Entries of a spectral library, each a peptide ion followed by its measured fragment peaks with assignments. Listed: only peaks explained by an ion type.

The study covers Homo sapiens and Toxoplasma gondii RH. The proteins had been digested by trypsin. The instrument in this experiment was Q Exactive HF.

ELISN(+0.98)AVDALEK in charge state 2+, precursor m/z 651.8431
	129.1026 55 [y1-H2O]
	130.0867 19 [y1-NH3]
	147.1129 33 [y1]
	215.1395 155 [a2]
	225.1226 23 [b2-H2O]
	243.1341 122 [b2]
	258.1456 31 [y2-H2O]
	276.1562 23 [y2]
	286.1415 27 [int(N(+0.98)AV)]
	300.1572 36 [int(DAL)]
	338.2089 23 [b3-H2O]
	387.1908 18 [int(ISN(+0.98)A)]
	389.2409 49 [y3]
	425.2387 22 [b4-H2O]
	460.2800 118 [y4]
	575.3050 204 [y5]
	674.3730 181 [y6]
	745.4104 208 [y7]
	860.4337 250 [y8]
	947.4709 999 [y9]
	1060.5568 259 [y10]
Chance of being right: 99%

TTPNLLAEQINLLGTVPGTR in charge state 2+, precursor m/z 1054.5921
	175.1193 13 [y1]
	212.1034 28 [int(PN)]
	325.1875 80 [int(PNL)]
	413.2116 16 [y4-NH3]
	430.2416 134 [y4]
	438.2726 16 [int(PNLL)]
	529.3091 23 [y5]
	638.3539 43 [int(PNLLAE)]
	687.3816 174 [y7]
	782.4327 23 [y15-H2O++]
	800.4659 142 [y8]
	913.5472 45 [y9]
	944.5220 62 [y18-H2O++]
	1027.5941 334 [y10]
	1140.6631 231 [y11]
	1268.7250 293 [y12]
	1397.7695 452 [y13]
	1468.8076 999 [y14]
	1581.8816 411 [y15]
Chance of being right: 99%

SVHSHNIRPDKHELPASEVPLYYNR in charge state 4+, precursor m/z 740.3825
	306.1551 13 [b3-H2O]
	324.1667 20 [b3]
	385.1688 14 [int(PASE)]
	413.2174 59 [y6++]
	452.2266 21 [y3]
	484.2383 14 [int(PASEV)]
	572.2859 21 [b10++]
	615.2894 151 [y4]
	679.0097 89 [b18+++]
	695.8574 36 [b12-H2O++]
	728.3750 120 [y5]
	760.3822 20 [b13-H2O++]
	769.3830 63 [b13++]
	808.4033 48 [y6-NH3]
	816.9193 35 [b14-H2O++]
	825.4261 999 [y6]
	835.4100 35 [y14-H2O++]
	924.4902 93 [y7]
	931.4808 45 [b8]
	944.9786 35 [b17-NH3++]
	957.4737 27 [y16-NH3++]
	1009.5062 60 [b18-NH3++]
	1018.0084 265 [b18++]
	1053.5450 66 [y8]
	1067.5376 87 [b19++]
	1140.5679 110 [y9]
	1143.5699 87 [b10]
	1308.6656 141 [y11]
Chance of being right: 99%